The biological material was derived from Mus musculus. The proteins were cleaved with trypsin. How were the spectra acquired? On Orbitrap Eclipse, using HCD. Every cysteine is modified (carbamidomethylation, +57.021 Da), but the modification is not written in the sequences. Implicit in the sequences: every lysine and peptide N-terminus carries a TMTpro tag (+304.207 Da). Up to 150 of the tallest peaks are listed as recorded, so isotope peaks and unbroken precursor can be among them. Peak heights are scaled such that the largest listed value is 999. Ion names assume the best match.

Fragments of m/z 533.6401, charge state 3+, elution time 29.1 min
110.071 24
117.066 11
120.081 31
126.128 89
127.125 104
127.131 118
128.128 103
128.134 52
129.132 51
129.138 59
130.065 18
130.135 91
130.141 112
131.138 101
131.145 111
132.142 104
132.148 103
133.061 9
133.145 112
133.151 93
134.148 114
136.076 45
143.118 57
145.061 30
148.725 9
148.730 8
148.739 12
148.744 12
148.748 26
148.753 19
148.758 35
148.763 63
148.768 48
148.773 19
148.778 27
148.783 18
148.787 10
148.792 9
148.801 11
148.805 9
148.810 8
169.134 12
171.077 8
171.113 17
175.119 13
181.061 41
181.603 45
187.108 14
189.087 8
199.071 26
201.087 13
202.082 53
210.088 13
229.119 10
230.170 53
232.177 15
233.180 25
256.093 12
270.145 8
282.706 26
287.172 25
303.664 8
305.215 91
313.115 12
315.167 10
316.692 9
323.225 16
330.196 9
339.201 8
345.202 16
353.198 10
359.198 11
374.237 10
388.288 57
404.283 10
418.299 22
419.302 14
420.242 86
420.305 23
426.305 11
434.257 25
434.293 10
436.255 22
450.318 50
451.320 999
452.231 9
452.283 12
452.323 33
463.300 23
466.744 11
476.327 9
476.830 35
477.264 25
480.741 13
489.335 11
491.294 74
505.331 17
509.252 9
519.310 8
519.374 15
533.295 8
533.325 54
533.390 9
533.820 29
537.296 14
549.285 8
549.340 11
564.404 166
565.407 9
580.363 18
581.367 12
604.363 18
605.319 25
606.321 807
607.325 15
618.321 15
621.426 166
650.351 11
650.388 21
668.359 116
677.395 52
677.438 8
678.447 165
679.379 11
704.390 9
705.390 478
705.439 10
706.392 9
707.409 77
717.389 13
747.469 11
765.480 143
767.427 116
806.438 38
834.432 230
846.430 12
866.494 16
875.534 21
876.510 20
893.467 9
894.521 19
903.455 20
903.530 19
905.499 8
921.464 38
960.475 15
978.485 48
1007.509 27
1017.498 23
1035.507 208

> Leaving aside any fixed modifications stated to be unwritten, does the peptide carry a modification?
No, none to report.

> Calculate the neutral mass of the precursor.
The neutral mass is 1597.898 Da, from (m/z − 1.00728) × 3.

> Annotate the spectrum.
451.320 y1 +K; 564.404 y2 +L; 282.706 y2++; 621.426 y3 +G; 678.447 y4 +G; 765.480 y5 +S; 894.521 y6 +E; 491.294 b1 +W; 606.321 b2 +D; 705.390 b3 +V; 834.432 b4 +E; 921.464 b5 +S; 978.485 b6 +G; 1035.507 b7 +G; 434.293 y1-NH3; 747.469 y5-H2O; 374.237 y5-H2O++; 876.510 y6-H2O; 903.455 b5-H2O; 960.475 b6-H2O; 1017.498 b7-H2O; 463.300 a1; 677.395 a3; 806.438 a4; 893.467 a5; 1007.509 a7; 117.066 internal SG-CO; 143.118 internal GL-CO; 145.061 internal SG; 171.113 internal GL; 202.082 internal SGG; 229.119 internal VE; 315.167 internal SGGL; 305.215 cleaved tag; 126.128 reporter; 127.125 reporter; 127.131 reporter; 128.128 reporter; 128.134 reporter; 129.132 reporter; 129.138 reporter; 130.135 reporter; 130.141 reporter; 131.138 reporter; 131.145 reporter; 132.142 reporter; 132.148 reporter; 133.145 reporter; 133.151 reporter; 134.148 reporter; 452.323 y1 isotope; 565.407 y2 isotope; 607.325 b2 isotope; 706.392 b3 isotope

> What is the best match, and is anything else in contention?
WDVESGGLK
Reliability: 0.99

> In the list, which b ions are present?
b1, b2, b3, b4, b5, b6 and b7.